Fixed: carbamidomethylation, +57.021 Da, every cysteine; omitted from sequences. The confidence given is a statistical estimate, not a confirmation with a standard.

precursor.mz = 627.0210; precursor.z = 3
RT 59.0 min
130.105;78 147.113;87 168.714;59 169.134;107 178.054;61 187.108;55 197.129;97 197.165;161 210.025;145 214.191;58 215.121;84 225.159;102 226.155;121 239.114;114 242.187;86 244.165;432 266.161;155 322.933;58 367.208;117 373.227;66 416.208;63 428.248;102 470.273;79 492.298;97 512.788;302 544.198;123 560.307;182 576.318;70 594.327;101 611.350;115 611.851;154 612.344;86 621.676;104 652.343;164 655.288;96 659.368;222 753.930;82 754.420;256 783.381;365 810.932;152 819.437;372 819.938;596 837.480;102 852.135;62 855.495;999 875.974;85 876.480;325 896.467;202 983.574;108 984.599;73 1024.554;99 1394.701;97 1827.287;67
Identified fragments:
y1: 147.113
internal PV-CO: 169.134
internal VS: 187.108
internal PV: 197.129
a2: 214.191
b2-NH3: 225.159
y2-H2O: 226.155
internal TH: 239.114
b2: 242.187
y2: 244.165
internal HK: 266.161
internal THK: 367.208
b3: 373.227
y8++: 428.248
y9++: 492.298
b9++: 512.788
y5: 560.307
y11++: 611.350
y11++ isotope: 611.851
y6: 659.368
y14++: 753.930
y15-NH3++: 810.932
y15++: 819.437
y15++ isotope: 819.938
y8-H2O: 837.480
y8: 855.495
y16++: 875.974
b8: 896.467
y9: 983.574
b9: 1024.554
Peptide call: KIMGLDTHKPVVSQTPK
Probability: 99%
Theoretical neutral mass: 1878.0397 Da
Error: +0.8 ppm
Bond coverage: 10 of 16
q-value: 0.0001
Protein: Uncharacterized protein (C3747_85g174, A0A2V2WKL6)
Protein positions: 164-180
Stretches of unproven order: G4-D6, T7-H8, P10-V11, S13-T15

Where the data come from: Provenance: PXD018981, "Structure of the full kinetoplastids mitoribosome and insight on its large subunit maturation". The study covers Leishmania tarentolae and Trypanosoma cruzi cruzi. Proteolysis: trypsin. MS used: Q Exactive.